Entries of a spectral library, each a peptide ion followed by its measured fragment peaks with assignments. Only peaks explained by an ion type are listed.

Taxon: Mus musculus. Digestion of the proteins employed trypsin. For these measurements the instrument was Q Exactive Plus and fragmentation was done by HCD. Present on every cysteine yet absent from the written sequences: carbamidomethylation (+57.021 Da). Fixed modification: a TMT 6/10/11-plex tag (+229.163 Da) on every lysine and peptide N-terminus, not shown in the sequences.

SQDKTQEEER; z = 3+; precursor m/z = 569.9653
m/z 102.055: 0.066 imm E
m/z 112.087: 0.056 imm R-NH3
m/z 158.092: 0.154 y1-NH3
m/z 175.118: 0.695 y1
m/z 230.169: 1.000 tag ion
m/z 287.132: 0.096 y2-NH3
m/z 304.160: 0.570 y2
m/z 317.201: 0.070 b1
m/z 433.201: 0.114 y3
m/z 459.274: 0.174 b4++
m/z 509.798: 0.068 b5++
m/z 560.286: 0.244 b3
m/z 563.964: 0.054 p-H2O+++
m/z 564.295: 0.072 p-NH3+++
m/z 573.826: 0.178 b6++
m/z 574.805: 0.179 y7++
m/z 638.347: 0.174 b7++
m/z 696.347: 0.070 y9++
m/z 702.867: 0.284 b8++
m/z 791.348: 0.058 y6
Match probability: 0.99